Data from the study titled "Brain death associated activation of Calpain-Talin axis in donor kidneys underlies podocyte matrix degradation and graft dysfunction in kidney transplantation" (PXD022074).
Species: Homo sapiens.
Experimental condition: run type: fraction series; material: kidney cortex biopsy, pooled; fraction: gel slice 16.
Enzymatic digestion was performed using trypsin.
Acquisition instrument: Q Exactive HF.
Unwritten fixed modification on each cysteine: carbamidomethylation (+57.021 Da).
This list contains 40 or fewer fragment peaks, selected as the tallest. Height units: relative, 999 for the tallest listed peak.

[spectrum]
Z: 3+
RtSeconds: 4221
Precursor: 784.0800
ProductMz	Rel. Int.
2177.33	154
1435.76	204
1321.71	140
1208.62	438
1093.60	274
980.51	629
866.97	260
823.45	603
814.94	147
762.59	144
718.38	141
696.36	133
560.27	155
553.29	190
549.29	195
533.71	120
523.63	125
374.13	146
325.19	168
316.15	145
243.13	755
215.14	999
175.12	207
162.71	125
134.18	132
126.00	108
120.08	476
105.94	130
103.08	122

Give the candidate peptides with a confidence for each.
{"LEFDLSPLNLDIGQVYKETR": "very strong, 99%"}

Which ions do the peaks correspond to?
120.08 = imm(F); 175.12 = y1; 215.14 = a2; 243.13 = b2; 316.15 = DLS internal; 325.19 = PLN internal; 553.29 = PLNLD internal; 696.36 = y5; 718.38 = y12^2; 814.94 = y14-NH3^2; 823.45 = y14^2; 866.97 = y15^2; 980.51 = y8; 1093.60 = y9; 1208.62 = y10; 1321.71 = y11; 1435.76 = y12